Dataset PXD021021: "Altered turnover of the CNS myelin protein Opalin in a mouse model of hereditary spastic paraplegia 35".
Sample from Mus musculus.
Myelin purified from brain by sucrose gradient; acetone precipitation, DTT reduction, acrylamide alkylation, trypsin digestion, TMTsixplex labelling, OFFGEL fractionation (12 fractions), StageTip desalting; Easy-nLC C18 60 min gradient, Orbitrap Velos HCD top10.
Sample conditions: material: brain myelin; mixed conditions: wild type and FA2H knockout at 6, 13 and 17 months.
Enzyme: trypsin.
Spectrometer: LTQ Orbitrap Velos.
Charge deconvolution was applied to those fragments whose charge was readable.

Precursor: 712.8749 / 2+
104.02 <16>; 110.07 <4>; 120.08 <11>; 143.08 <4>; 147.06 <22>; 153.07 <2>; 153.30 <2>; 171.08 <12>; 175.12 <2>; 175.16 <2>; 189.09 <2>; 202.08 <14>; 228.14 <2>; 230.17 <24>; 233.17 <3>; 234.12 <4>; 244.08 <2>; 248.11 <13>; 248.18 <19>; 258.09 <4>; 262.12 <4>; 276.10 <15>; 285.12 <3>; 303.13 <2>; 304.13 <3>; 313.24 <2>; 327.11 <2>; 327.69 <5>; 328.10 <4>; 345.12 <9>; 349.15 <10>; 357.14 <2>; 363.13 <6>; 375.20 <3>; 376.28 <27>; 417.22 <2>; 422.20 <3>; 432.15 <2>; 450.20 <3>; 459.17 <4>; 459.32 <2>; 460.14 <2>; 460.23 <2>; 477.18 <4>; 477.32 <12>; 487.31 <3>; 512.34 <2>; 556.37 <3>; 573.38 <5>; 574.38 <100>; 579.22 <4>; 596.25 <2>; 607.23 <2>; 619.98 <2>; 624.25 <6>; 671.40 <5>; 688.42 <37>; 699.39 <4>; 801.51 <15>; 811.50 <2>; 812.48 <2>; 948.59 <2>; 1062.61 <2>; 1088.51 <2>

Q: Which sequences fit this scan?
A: {"C(+71.04)TSNFLNPTK(+229.16)": "99%"}

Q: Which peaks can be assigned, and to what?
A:
immonium F 120.08
a1 147.06
SN internal 202.08
LN internal 228.14
cleaved tag 230.17
NF-CO internal 234.12
a2 248.11
b2-H2O 258.09
NF internal 262.12
b2 276.10
TSN-H2O internal 285.12
TSN internal 303.13
b3-H2O 345.12
SNF internal 349.15
b3 363.13
NFL internal 375.20
y1 376.28
TSNF internal 450.20
b4-H2O 459.17
y2-H2O 459.32
b4-NH3 460.14
b4 477.18
y2 477.32
y3-H2O 556.37
y3 574.38
a5 596.25
b5 624.25
y4-NH3 671.40
y4 688.42
y5 801.51
y6 948.59
y7 1062.61

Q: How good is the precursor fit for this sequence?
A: m/z (calc) = 712.8739; error = +1.4 ppm.